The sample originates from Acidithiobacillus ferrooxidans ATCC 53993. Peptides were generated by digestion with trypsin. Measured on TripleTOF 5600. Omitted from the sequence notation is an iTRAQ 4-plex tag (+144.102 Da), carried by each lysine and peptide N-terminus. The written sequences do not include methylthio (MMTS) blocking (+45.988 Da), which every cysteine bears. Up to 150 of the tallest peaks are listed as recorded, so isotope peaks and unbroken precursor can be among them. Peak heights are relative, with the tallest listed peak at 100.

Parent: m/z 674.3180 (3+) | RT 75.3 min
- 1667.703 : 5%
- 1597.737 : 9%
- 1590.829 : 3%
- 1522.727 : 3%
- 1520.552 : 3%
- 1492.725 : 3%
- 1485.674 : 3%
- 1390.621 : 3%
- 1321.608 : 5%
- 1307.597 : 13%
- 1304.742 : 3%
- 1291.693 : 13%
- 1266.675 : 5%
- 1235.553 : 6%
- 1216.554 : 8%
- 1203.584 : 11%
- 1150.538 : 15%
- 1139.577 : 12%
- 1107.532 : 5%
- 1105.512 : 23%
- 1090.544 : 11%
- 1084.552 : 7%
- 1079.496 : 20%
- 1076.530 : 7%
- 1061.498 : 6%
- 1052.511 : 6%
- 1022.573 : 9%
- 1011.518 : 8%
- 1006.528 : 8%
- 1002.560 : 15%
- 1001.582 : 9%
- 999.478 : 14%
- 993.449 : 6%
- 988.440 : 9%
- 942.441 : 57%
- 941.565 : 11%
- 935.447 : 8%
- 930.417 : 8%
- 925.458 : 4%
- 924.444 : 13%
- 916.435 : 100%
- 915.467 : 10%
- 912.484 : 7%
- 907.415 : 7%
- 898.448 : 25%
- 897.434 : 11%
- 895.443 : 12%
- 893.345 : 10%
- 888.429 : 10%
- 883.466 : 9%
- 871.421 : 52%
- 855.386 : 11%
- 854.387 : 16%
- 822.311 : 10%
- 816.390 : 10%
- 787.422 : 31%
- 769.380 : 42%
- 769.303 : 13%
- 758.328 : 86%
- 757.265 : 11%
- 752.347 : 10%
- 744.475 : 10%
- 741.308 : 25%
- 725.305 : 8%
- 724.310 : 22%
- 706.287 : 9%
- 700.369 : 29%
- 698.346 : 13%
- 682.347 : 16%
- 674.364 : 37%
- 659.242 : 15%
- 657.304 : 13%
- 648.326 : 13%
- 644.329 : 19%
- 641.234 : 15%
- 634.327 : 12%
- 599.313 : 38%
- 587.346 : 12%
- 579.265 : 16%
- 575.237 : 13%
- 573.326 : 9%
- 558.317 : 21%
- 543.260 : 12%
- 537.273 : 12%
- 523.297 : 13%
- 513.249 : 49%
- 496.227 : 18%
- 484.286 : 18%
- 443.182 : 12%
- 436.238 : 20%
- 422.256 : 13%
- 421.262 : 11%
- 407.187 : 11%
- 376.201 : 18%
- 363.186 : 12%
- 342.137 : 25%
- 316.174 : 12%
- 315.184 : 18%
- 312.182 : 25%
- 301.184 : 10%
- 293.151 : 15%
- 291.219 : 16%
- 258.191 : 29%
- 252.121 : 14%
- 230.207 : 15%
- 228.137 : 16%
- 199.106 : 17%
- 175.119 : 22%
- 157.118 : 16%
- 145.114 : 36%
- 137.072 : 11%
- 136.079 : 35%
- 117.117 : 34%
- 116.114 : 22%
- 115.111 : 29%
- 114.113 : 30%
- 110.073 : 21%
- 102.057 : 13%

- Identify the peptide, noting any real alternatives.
  IPEDTSEYAINMSNHR (0.99)

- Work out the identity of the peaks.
  175.119 y1+ | 312.182 y2+ | 513.249 y4+ | 758.328 y6+ | 871.421 y7+ | 942.441 y8+ | 1105.512 y9+ | 1321.608 y11+ | 258.191 b1+ | 484.286 b3+ | 599.313 b4+ | 700.369 b5+ | 916.435 b7+ | 1079.496 b8+ | 1150.538 b9+ | 496.227 y4-NH3+ | 741.308 y6-NH3+ | 854.387 y7-NH3+ | 924.444 y8-H2O+ | 1216.554 y10-H2O+ | 682.347 b5-H2O+ | 769.380 b6-H2O+ | 1061.498 b8-H2O+ | 110.073 imm H | 114.113 reporter | 115.111 reporter | 116.114 reporter | 117.117 reporter | 855.386 y7-NH3+ isotope